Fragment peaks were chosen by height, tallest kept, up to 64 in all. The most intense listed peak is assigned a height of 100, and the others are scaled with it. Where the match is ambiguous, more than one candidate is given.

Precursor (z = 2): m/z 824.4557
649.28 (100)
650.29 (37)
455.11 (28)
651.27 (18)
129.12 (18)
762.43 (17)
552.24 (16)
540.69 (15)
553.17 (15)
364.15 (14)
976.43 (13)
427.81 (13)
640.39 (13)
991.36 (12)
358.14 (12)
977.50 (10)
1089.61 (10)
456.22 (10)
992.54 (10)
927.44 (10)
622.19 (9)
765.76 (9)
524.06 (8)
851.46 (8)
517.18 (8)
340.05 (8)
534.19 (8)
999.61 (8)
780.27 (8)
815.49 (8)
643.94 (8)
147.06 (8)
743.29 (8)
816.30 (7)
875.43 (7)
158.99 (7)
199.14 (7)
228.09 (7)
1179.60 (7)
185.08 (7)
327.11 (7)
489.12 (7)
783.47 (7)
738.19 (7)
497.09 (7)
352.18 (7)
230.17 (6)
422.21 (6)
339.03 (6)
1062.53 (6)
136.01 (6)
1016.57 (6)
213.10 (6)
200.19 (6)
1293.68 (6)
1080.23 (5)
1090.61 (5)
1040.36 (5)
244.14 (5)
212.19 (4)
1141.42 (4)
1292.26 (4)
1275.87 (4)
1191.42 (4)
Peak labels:
| m/z | ion |
|---|---|
| 649.28 | y7 |
| 650.29 | y7 iso1 |
| 455.11 | y5 |
| 129.12 | b2 or y1-H2O |
| 762.43 | y8 |
| 552.24 | y6 |
| 976.43 | y10 |
| 358.14 | y4 |
| 1089.61 | y11 |
| 456.22 | y5 iso1 |
| 340.05 | y4-H2O |
| 534.19 | y6-H2O |
| 999.61 | b11 |
| 815.49 | precursor-H2O++ |
| 147.06 | y1 |
| 875.43 | y9 |
| 230.17 | b3 |
| 1090.61 | y11 iso1 |
| 244.14 | y3-NH3 |
| 212.19 | b3-H2O |
ID: AGTGTGNITLLPPPPGGK, probability 99%
Monoisotopic mass: 1646.8992 Da
Error: -1.4 ppm
Bond coverage: 10 of 17
Observed mass: 1646.897 Da
Order taken from the database: A1-T3, G4-N7, P15-G17

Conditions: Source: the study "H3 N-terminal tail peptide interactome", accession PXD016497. The sample material stems from Xenopus laevis. Conditions of this sample: material: egg extract; extract: biotinylated H3.3 N-terminal tail peptide pull-down, streptavidin beads. The proteins had been digested by trypsin. Instrument used: Orbitrap Fusion. Fragmentation used: HCD. MS2 resolution: low (0.5 m/z tolerance).